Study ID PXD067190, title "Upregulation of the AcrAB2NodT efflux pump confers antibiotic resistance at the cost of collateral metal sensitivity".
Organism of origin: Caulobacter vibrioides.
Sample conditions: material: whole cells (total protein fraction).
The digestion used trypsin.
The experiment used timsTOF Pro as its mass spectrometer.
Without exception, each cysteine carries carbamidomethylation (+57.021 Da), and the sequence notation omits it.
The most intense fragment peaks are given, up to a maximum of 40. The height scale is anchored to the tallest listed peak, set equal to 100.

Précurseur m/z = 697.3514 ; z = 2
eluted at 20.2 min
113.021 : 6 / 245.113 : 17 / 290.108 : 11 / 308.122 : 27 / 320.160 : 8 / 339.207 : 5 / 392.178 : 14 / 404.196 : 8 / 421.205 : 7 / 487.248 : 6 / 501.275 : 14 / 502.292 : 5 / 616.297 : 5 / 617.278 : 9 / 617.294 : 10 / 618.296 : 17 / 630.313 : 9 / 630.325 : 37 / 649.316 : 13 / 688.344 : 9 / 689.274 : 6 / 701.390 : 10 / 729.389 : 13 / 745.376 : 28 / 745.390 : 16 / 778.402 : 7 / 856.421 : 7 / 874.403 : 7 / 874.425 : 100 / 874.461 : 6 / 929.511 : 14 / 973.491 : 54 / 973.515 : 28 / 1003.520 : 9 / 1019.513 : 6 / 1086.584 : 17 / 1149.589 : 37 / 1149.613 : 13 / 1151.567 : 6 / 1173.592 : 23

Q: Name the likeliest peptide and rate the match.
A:
1) GYSLVEKPGAFPE | 0.99

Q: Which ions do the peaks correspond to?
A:
245.113,y2 +PE
392.178,y3 +F
617.294,y6 +PGA
745.390,y7 +K
874.425,y8 +E
973.491,y9 +V
487.248,y9++
1086.584,y10 +L
1173.592,y11 +S
308.122,b3 +GYS
421.205,b4 +L
649.316,b6 +VE
874.461,b8 +KP
1149.589,b11 +GAF
856.421,y8-H2O
290.108,b3-H2O
688.344,prec-H2O++

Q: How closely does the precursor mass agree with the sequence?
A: Error in ppm: -3.1 (calculated m/z 697.3535).